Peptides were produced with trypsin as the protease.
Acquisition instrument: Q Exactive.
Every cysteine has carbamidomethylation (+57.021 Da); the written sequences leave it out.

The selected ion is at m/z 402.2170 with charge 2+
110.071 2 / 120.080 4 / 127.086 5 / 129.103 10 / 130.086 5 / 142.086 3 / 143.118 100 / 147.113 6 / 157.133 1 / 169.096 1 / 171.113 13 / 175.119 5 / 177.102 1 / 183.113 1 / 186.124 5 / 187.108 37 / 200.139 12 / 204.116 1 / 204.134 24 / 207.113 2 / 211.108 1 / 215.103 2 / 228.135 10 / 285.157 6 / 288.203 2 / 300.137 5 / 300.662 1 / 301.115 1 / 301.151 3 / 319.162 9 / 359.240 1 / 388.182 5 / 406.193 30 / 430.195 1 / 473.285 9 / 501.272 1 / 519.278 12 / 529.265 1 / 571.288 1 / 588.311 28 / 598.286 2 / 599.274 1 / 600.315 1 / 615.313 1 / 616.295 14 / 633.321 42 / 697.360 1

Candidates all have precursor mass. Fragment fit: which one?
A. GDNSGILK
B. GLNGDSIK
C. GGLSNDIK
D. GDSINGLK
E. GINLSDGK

Answer E: GINLSDGK.

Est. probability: 99%
Fragment ions: a2 at 143.118, y6 at 633.321, y2-NH3 at 187.108, y4 at 406.193, y2 at 204.134, y6-NH3 at 616.295, b2 at 171.113, IN-CO internal at 200.139, y5 at 519.278, y1-H2O at 129.103, IN internal at 228.135, y3 at 319.162, y1 at 147.113, b3 at 285.157, y2-H2O at 186.124, y4-H2O at 388.182, y1-NH3 at 130.086, y3-H2O at 301.151, y5-H2O at 501.272, y6-H2O at 615.313, NLSD internal at 430.195